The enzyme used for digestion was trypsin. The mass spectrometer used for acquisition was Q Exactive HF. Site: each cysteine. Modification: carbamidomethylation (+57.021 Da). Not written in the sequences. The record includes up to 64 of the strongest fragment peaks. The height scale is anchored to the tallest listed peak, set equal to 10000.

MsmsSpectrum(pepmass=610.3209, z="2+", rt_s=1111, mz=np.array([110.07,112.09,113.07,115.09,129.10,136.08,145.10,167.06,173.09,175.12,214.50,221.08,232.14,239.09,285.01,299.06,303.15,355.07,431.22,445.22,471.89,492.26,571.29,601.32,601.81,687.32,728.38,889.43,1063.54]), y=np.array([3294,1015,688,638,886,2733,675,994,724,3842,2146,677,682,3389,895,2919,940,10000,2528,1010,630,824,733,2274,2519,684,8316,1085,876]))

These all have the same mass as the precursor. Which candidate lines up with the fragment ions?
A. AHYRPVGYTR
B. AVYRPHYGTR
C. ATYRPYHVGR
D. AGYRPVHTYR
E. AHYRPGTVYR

Candidate C. The counts of b and y ions that match are 1 for A, 1 for B, 7 for C, 1 for D and 1 for E.

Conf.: almost certain, 98%
Ion assignments: {"728.38": "y6+", "175.12": "y1+", "110.07": "Imm-H", "136.08": "Imm-Y", "601.81": "prec-NH3++", "601.32": "prec-H2O++", "889.43": "b7+", "112.09": "Imm-R-NH3", "445.22": "b7++", "492.26": "b4+", "173.09": "b2+", "232.14": "y2+", "145.10": "a2+"}